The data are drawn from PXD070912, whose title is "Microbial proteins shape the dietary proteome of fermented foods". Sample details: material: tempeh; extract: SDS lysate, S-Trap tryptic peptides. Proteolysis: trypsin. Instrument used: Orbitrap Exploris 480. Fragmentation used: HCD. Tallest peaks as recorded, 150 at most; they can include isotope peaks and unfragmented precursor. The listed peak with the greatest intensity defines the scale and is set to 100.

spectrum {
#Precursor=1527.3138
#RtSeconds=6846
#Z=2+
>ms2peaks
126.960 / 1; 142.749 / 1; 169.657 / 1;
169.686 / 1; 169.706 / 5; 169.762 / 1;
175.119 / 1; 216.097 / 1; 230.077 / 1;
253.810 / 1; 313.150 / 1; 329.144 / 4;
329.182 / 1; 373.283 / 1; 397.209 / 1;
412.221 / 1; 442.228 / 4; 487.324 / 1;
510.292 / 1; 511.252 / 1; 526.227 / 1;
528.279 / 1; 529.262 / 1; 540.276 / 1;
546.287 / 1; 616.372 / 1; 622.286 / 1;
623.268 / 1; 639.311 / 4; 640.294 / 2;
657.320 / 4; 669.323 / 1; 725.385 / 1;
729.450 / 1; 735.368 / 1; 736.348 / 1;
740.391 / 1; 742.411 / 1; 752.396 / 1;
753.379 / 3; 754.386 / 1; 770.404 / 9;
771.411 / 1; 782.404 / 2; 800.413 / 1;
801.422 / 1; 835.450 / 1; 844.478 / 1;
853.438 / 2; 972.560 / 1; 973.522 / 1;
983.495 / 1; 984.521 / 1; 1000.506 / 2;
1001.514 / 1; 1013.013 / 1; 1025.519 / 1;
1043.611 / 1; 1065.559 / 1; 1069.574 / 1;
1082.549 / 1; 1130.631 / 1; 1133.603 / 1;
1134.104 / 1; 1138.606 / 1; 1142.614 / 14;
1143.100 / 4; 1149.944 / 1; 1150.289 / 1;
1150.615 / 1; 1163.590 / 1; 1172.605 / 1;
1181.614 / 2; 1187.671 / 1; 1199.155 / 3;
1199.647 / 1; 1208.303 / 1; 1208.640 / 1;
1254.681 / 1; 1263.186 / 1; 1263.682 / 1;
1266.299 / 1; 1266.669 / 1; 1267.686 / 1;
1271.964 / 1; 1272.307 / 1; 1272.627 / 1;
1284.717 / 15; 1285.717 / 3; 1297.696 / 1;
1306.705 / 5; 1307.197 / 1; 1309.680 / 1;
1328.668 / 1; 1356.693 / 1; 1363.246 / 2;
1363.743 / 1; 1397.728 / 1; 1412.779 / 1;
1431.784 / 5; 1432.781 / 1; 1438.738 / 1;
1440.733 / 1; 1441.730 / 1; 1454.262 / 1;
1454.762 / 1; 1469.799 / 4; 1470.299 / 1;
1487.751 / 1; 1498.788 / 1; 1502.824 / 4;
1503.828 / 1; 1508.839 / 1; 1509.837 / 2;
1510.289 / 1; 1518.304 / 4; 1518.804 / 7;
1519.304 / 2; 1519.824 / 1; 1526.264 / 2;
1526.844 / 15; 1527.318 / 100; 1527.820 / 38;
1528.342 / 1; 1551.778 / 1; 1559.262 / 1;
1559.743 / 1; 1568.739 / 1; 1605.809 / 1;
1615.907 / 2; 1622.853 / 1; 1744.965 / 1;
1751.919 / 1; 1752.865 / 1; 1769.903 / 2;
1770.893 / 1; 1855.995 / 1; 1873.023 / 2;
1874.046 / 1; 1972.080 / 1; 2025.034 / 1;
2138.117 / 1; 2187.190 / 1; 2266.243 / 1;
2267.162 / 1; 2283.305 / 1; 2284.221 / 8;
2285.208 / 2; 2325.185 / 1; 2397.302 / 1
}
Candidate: DNVISQIPSQVQELAFPGSAKDIENLIK, probability 0.99
Chemical formula: C135H221N35O45
Monoisotopic mass: 3052.6081 Da
Mass error: +1.6 ppm
Intensity explained: 81%
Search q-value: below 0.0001
Observed mass: 3052.613 Da
Fragment annotation:
216.097  int SQ
230.077  b(2)
313.150  int PSQ
329.144  b(3)
329.182  int ISQ
373.283  y(3)
412.221  int PSQV
442.228  b(4)
487.324  y(4)
511.252  b(5)-H2O
529.262  b(5)
540.276  int PSQVQ
616.372  y(5)
639.311  b(6)-H2O
640.294  b(6)-NH3
657.320  b(6)
669.323  int PSQVQE
729.450  y(6)
742.411  a(7)
752.396  b(7)-H2O
753.379  b(7)-NH3
754.386  b(7)-NH3 iso1
770.404  b(7)
771.411  b(7) iso1
844.478  y(7)
1043.611  y(9)
1082.549  b(10)
1130.631  y(10)
1133.603  y(21)-H2O^2+
1134.104  y(21)-NH3^2+
1142.614  y(21)^2+
1181.614  b(11)
1187.671  y(11)
1199.155  y(22)^2+
1199.647  y(22)^2+ iso1
1254.681  y(23)-NH3^2+
1263.186  y(23)^2+
1263.682  y(23)^2+ iso1
1284.717  y(12)
1285.717  y(12) iso1
1297.696  y(24)-H2O^2+
1306.705  y(24)^2+
1307.197  y(24)^2+ iso1
1309.680  b(12)
1363.246  y(25)^2+
1363.743  y(25)^2+ iso1
1397.728  b(26)^2+
1412.779  y(26)^2+
1431.784  y(13)
1432.781  y(13) iso1
1454.262  b(27)^2+
1454.762  b(27)^2+ iso1
1469.799  y(27)^2+
1470.299  y(27)^2+ iso1
1502.824  y(14)
1503.828  y(14) iso1
1518.304  precursor-H2O^2+
1518.804  precursor-H2O^2+ iso1
1519.304  precursor-H2O^2+ iso2
1527.318  precursor^2+
1527.820  precursor^2+ iso1
1605.809  b(15)-NH3
1615.907  y(15)
1622.853  b(15)
1744.965  y(16)
1751.919  b(16)-H2O
1752.865  b(16)-NH3
1769.903  b(16)
1770.893  b(16) iso1
1855.995  y(17)-NH3
1873.023  y(17)
1972.080  y(18)
2187.190  y(20)
2284.221  y(21)
2285.208  y(21) iso1
2325.185  b(22)
2397.302  y(22)